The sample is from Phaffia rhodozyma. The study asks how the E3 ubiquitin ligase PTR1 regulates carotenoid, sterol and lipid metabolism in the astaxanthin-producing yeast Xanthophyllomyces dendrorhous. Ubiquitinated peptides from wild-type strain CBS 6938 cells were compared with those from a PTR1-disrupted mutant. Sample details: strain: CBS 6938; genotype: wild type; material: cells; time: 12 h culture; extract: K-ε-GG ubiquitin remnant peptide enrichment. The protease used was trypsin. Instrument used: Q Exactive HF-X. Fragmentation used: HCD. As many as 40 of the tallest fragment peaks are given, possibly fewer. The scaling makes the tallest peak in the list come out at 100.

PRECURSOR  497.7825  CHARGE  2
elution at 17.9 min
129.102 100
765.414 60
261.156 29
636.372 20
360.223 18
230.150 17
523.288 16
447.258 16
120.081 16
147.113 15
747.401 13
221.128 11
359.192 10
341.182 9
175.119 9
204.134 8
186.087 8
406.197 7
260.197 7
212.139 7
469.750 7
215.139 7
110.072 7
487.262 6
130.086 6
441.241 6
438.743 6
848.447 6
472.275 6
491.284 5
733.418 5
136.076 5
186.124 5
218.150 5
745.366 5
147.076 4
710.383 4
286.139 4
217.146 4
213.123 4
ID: TKELYVGGK, 99%
Modifications: none
Calculated mass: 993.5495 Da
Error: +1.0 ppm
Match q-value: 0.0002
Measured neutral mass: 993.550 Da
Order not shown by the fragments: none
Annotated peaks: 129.102 y1-H2O+, 765.414 y7+, 261.156 y3+, 636.372 y6+, 360.223 y4+, 230.150 b2+, 523.288 y5+, 447.258 y8++, 147.113 y1+, 747.401 y7-H2O+, 359.192 b3+, 341.182 b3-H2O+, 204.134 y2+, 406.197 internal-ELY, 212.139 b2-H2O+, 130.086 y1-NH3+, 438.743 y8-NH3++, 848.447 b8+, 472.275 b4+, 136.076 imm(Y), 186.124 y2-H2O+, 213.123 b2-NH3+